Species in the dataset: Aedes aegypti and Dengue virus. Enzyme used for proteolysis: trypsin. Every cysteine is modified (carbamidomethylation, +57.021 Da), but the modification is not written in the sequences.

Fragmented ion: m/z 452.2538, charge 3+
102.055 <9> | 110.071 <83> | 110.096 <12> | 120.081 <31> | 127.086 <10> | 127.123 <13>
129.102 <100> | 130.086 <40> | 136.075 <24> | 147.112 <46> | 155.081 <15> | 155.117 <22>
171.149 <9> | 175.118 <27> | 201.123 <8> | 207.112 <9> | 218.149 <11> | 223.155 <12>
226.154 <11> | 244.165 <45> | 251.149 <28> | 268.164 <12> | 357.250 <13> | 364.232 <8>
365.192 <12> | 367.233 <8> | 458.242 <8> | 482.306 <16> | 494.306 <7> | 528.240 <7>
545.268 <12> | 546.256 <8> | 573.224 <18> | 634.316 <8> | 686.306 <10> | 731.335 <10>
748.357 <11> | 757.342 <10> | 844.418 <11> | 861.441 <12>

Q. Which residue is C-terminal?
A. Lysine (K).

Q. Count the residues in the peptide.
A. 12 amino acid residues.

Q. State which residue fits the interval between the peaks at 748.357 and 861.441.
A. Gap: 113.084 | Match: leucine or isoleucine (L/I) | Residue mass: 113.084

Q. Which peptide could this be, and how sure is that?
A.
1) (+26.02)-KYASSANLHLPK (highly likely)

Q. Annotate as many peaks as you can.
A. [(110.071, "immonium H"), (127.123, "a1"), (129.102, "y1-H2O"), (130.086, "y1-NH3"), (136.075, "immonium Y"), (147.112, "y1"), (155.117, "b1"), (223.155, "internal LH-CO"), (226.154, "y2-H2O"), (244.165, "y2"), (251.149, "internal LH"), (357.250, "y3"), (364.232, "internal LHL"), (365.192, "internal NLH"), (458.242, "b4-H2O"), (494.306, "y4"), (545.268, "b5-H2O"), (546.256, "b5-NH3"), (634.316, "b6"), (731.335, "b7-NH3"), (748.357, "b7"), (844.418, "b8-NH3"), (861.441, "b8")]

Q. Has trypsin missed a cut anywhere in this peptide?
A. The peptide has 1, after K1.

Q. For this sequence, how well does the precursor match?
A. The mass error is -0.7 ppm, as the calculated m/z is 452.2541.

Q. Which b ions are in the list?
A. b1, b6, b7 and b8.

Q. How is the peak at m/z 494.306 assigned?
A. m/z 494.306 = y4; the last 4 residues (HLPK), charge 1+.